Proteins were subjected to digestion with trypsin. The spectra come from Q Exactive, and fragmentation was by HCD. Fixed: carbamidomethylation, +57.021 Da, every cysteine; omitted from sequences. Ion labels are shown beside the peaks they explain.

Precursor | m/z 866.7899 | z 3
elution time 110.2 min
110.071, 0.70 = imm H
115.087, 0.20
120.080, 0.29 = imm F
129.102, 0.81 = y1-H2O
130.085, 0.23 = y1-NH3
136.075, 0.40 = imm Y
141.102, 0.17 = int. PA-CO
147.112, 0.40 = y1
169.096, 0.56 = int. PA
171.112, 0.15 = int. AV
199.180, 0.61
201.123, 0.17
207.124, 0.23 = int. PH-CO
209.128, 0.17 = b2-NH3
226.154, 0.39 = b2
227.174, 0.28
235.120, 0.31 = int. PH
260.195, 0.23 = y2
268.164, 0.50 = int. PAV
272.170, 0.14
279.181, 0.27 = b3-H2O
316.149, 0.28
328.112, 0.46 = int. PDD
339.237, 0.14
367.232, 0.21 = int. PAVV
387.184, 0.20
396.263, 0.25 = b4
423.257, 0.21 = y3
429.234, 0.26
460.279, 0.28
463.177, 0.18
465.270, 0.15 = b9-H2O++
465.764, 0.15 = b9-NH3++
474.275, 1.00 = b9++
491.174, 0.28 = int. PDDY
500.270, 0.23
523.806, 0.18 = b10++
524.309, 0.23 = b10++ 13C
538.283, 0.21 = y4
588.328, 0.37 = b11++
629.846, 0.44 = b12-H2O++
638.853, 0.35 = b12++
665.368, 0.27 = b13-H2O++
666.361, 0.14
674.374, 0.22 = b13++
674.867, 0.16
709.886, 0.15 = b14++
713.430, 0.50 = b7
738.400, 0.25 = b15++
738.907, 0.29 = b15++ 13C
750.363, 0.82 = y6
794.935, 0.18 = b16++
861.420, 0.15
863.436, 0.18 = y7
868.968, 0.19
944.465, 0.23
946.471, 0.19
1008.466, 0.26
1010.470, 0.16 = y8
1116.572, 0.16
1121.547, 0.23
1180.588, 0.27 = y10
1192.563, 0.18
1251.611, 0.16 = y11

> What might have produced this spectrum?
KPAVVFAPHVETAAGLM[+15.9949]LPDDYIK
ID confidence: 95%
Competing matches: n/a

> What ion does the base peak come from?
The peak at m/z 474.275 belongs to b9++, i.e. the first 9 residues (KPAVVFAPH), charge 2+.

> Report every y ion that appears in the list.
y1, y2, y3, y4, y6, y7, y8, y10 and y11.

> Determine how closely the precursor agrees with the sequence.
Since the calculated m/z is 866.7927, the error works out to -3.3 ppm.

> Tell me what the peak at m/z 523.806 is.
The ion at m/z 523.806 is b10++, corresponding to the first 10 residues (KPAVVFAPHV), charge 2+.